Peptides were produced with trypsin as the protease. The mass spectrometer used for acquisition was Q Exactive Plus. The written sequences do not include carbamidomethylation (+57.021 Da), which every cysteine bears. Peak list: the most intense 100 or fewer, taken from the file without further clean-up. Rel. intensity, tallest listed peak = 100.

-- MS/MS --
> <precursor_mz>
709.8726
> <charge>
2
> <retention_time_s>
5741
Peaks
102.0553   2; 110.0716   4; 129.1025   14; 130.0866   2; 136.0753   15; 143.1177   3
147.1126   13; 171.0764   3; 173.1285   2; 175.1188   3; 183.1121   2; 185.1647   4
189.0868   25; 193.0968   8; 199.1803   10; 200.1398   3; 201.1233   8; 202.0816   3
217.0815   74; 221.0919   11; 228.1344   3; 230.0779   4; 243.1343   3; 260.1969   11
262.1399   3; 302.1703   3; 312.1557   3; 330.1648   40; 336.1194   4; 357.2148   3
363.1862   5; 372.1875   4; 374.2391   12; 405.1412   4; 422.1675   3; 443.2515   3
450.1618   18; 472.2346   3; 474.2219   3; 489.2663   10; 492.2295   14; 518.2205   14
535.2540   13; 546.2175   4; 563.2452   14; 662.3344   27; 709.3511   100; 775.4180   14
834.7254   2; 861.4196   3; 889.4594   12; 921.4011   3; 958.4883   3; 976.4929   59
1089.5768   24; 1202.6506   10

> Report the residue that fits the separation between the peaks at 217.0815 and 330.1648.
The two peaks differ by 113.0833; this matches leucine or isoleucine (L/I), residue mass 113.0841.

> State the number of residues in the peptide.
13 amino acid residues.

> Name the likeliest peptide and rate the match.
#1 SELISNIGIETDK 0.99

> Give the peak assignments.
y1 147.1126, y2 262.1399, y3 363.1862, y4 492.2295, y6 662.3344, y7 775.4180, y8 889.4594, y9 976.4929, y10 1089.5768, y11 1202.6506, b2 217.0815, b3 330.1648, b4 443.2515, y1-18 129.1025, y1-17 130.0866, y4-18 474.2219, y9-18 958.4883, b3-18 312.1557, a2 189.0868, a3 302.1703, internal-IS-28 173.1285, internal-IS-18 183.1121, internal-NI-28 200.1398, internal-IS 201.1233, internal-SN 202.0816, internal-NI 228.1344, internal-EL 243.1343, internal-SNIG 372.1875, Imm-E 102.0553

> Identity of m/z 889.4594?
Ion: y8. m/z: 889.4594. Corresponds to the last 8 residues (NIGIETDK), charge 1+.

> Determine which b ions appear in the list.
b2, b3 and b4.